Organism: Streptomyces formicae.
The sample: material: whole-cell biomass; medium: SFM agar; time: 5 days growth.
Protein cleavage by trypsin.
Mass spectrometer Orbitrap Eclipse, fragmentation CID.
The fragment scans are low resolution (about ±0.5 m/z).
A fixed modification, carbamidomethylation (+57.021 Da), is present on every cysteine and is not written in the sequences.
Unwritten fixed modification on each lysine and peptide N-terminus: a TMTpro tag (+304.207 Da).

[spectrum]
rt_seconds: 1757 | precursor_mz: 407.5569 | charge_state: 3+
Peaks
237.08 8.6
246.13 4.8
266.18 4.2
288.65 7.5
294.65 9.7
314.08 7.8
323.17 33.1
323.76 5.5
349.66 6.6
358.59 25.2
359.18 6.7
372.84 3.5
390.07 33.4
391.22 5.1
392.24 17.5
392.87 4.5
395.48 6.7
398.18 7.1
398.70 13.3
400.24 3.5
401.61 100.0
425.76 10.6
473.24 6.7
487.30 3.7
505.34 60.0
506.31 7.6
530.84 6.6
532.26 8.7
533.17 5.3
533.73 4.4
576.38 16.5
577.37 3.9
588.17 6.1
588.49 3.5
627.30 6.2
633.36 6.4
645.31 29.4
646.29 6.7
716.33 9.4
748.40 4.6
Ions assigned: y2 at 246.13; y5 at 473.24; y5^2 at 237.08; y6^2 at 294.65; y7 at 645.31; y7^2 at 323.17; y8 at 716.33; y8^2 at 358.59; b2 at 505.34; b3 at 576.38; b4 at 633.36; b5 at 748.40; y7-18 at 627.30; b2-18 at 487.30; precursor-18^3 at 401.61; b2+i at 506.31; b3+i at 577.37; y7+i at 646.29
Candidates, best first:
#1 EAAGDAVGAR	0.98
Mods: only the fixed ones
Chemical formula: C44[13C]7H86N14[15N]2O18
Calculated mass: 1219.6482 Da
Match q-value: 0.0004
From protein: Regulatory protein (KY5_0473c, A0A291Q180)
Position in protein: 1010-1019
Organism: Streptomyces formicae
Residues whose order the peaks leave open: E1-A2, A6-G8, A9-R10